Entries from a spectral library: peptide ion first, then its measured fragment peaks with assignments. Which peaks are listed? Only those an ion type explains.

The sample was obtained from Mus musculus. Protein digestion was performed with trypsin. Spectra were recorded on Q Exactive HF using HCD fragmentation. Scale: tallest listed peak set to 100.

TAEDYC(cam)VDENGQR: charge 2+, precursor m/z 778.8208
(133.043 10) = imm(C(cam))
(136.076 37) = imm(Y)
(145.097 100) = a2
(155.082 7) = b2-H2O
(173.092 87) = b2
(175.119 26) = y1
(201.087 12) = internal-AE
(227.067 12) = internal-ED-H2O
(245.077 19) = internal-ED
(284.124 5) = b3-H2O
(302.135 14) = b3
(303.178 6) = y2
(316.114 16) = internal-AED
(324.102 10) = internal-YC(cam)
(360.199 14) = y3
(390.130 7) = internal-EDY-H2O
(399.152 9) = b4-H2O
(408.140 6) = internal-EDY
(417.162 22) = b4
(439.129 8) = internal-DYC(cam)
(457.215 5) = y4-NH3
(474.243 32) = y4
(562.215 4) = b5-H2O
(585.276 9) = y5-H2O
(586.260 4) = y5-NH3
(603.286 69) = y5
(701.285 8) = y6-NH3
(718.313 78) = y6
(800.356 5) = y7-NH3
(817.381 69) = y7
(959.398 4) = y8-H2O
(960.386 8) = y8-NH3
(977.412 89) = y8
(1140.475 48) = y9
(1238.478 6) = y10-NH3
(1255.502 33) = y10
(1366.534 6) = y11-H2O
(1384.546 15) = y11
Probability: 99%

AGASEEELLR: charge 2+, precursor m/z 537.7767
(129.066 61) = b2
(158.093 28) = y1-NH3
(175.119 100) = y1
(200.103 18) = b3
(288.203 14) = y2
(401.287 27) = y3
(530.331 37) = y4
(641.362 16) = y5-H2O
(659.374 60) = y5
(770.404 13) = y6-H2O
(788.417 35) = y6
(875.448 79) = y7
(946.486 16) = y8
Probability: 99%

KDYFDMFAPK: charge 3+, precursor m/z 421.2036
(120.081 100) = imm(F)
(129.103 43) = y1-H2O
(130.087 16) = y1-NH3
(136.076 12) = imm(Y)
(141.102 6) = internal-AP-CO
(147.113 30) = y1
(169.097 6) = internal-AP
(226.119 6) = b2-H2O
(226.155 11) = y2-H2O
(227.103 5) = b2-NH3
(244.130 12) = b2
(244.166 60) = y2
(251.103 5) = internal-DY-CO
(263.103 3) = internal-FD
(279.098 5) = internal-DY
(315.203 17) = y3
(389.183 4) = b3-H2O
(407.194 7) = b3
(462.272 14) = y4
(554.258 3) = b4
(669.289 12) = b5
Probability: 99%

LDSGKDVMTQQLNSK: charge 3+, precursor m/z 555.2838
(129.103 100) = y1-H2O
(130.087 31) = y1-NH3
(147.113 40) = y1
(201.124 34) = a2
(216.135 9) = y2-H2O
(229.119 28) = b2
(234.145 25) = y2
(255.145 20) = internal-SGK-H2O
(273.156 12) = internal-SGK
(331.162 13) = y3-NH3
(348.188 27) = y3
(358.172 7) = internal-TQQ
(388.183 17) = internal-DSGK
(461.273 34) = y4
(571.321 10) = y5-H2O
(572.306 19) = y5-NH3
(589.331 21) = y5
(616.295 7) = b6
(687.367 7) = a7
(700.363 17) = y6-NH3
(715.362 10) = b7
(717.390 14) = y6
(818.441 23) = y7
(949.475 14) = y8
(1048.543 8) = y9
(1163.575 14) = y10
Probability: 99%

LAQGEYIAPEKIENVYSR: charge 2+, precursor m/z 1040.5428
(136.076 25) = imm(Y)
(157.134 7) = a2
(175.119 9) = y1
(257.124 6) = internal-AQG
(262.151 4) = y2
(297.119 6) = internal-QGE-H2O
(313.188 9) = b3
(315.130 17) = internal-QGE
(350.135 18) = internal-GEY
(355.198 5) = internal-PEK
(370.209 6) = b4
(386.167 5) = internal-AQGE
(425.215 6) = y3
(463.219 9) = internal-GEYI
(481.242 6) = b5-H2O
(634.320 5) = a6
(638.325 19) = y5
(644.307 4) = b6-H2O
(662.314 10) = b6
(767.367 13) = y6
(880.454 11) = y7
(1008.548 8) = y8
(1137.586 5) = y9
(1234.643 71) = y10
(1235.647 100) = y10 isotope
(1288.656 7) = y11-NH3
(1289.667 7) = y11-NH3 isotope
(1305.681 43) = y11
(1306.682 62) = y11 isotope
(1418.760 14) = y12
(1581.829 8) = y13
(1582.830 11) = y13 isotope
Probability: 99%

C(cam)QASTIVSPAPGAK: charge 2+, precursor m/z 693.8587
(129.066 4) = internal-GA
(129.103 23) = y1-H2O
(130.087 6) = y1-NH3
(133.043 29) = a1
(141.103 16) = internal-PA-CO
(147.113 9) = y1
(155.082 7) = internal-PG
(169.097 31) = internal-PA
(185.093 5) = internal-SP
(200.140 3) = y2-H2O
(218.150 4) = y2
(226.119 13) = internal-APG
(266.150 5) = internal-PAP
(271.086 5) = b2-H2O
(272.070 17) = b2-NH3
(275.172 8) = y3
(284.161 6) = internal-VSP
(289.097 42) = b2
(343.107 8) = b3-NH3
(354.213 11) = y4-H2O
(360.134 23) = b3
(372.225 100) = y4
(429.157 4) = b4-H2O
(443.262 5) = y5
(530.202 4) = b5-H2O
(540.315 37) = y6
(609.336 4) = y7-H2O
(627.347 26) = y7
(726.416 15) = y8
(839.502 12) = y9
(940.544 13) = y10
(1027.579 12) = y11
(1098.615 14) = y12
Probability: 99%